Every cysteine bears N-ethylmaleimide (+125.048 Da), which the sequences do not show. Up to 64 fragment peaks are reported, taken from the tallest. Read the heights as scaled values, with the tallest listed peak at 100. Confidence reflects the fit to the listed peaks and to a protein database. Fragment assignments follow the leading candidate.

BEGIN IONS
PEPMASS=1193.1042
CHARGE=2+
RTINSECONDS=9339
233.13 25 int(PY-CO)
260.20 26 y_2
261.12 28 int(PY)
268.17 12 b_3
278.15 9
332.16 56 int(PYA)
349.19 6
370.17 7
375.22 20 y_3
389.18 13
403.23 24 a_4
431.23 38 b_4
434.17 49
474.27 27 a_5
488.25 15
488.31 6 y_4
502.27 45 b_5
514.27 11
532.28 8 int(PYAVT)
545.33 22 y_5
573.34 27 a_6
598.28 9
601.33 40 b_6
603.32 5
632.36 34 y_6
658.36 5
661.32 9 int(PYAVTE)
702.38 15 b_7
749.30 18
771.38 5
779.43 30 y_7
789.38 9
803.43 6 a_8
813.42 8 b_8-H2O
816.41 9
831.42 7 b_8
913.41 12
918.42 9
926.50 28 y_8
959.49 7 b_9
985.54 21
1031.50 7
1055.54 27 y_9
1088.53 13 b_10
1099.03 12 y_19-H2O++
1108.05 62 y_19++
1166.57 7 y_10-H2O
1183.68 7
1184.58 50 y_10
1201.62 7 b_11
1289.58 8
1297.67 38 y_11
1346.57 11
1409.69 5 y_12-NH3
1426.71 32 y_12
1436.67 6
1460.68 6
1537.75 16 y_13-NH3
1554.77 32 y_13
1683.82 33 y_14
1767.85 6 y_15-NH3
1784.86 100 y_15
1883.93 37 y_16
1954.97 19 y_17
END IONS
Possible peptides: {"GLPYAVTEQQ(deam)IEEFFSGLDIK": "99%"}
Theoretical neutral mass: 2384.1788 Da
Error: +6.3 ppm
Matched intensity: 80%
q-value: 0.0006
Protein's organism: Drosophila melanogaster
Precursor neutral mass: 2384.194 Da
Residues whose order the peaks leave open: G1-L2, I20-K21

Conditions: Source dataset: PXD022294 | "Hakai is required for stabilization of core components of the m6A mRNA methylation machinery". Species sampled: Drosophila melanogaster. Digestion protease: trypsin. Mass spectrometer: Q Exactive Plus. Fragmentation method: HCD.